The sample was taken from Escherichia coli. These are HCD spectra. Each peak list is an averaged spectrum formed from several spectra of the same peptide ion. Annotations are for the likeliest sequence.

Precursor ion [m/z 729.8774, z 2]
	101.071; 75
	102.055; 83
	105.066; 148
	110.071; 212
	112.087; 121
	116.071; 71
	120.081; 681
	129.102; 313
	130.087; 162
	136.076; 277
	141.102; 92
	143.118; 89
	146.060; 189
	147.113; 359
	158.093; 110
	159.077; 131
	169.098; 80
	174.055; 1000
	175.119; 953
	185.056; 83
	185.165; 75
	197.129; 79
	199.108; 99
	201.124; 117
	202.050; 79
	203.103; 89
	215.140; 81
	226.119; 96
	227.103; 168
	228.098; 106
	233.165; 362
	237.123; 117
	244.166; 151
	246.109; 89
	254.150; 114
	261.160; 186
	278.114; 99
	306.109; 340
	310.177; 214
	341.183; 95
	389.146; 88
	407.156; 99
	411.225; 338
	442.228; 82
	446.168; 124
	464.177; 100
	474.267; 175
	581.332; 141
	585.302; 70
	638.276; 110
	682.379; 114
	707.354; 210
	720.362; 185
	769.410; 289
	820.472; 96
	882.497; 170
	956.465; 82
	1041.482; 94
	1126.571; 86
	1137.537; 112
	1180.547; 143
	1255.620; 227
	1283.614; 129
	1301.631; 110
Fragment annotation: 147.113 -> y1+ +K, 310.177 -> y2+ +Y, 411.225 -> y3+ +T, 581.332 -> y5+ +GI, 682.379 -> y6+ +T, 769.410 -> y7+ +S, 882.497 -> y8+ +I, 306.109 -> b2+ +SW(+31.99), 407.156 -> b3+ +T, 464.177 -> b4+ +G, 129.102 -> y1-H2O+, 130.087 -> y1-NH3+, 389.146 -> b3-H2O+, 446.168 -> b4-H2O+, 278.114 -> a2+, 228.098 -> int(STG-H2O), 246.109 -> int(STG), 136.076 -> immonium Y
First choice: SW(+31.99)TGLISTGITYK (confident, 99%)
Theoretical neutral mass: 1457.7402 Da | Explained intensity: 30% | Bonds covered: 10 of 12 | Protein: MltA-interacting protein (mipA, P0A908) | Protein positions: 235-247 | Organism: Escherichia coli | Residues whose order the peaks leave open: S1-W2, G9-I10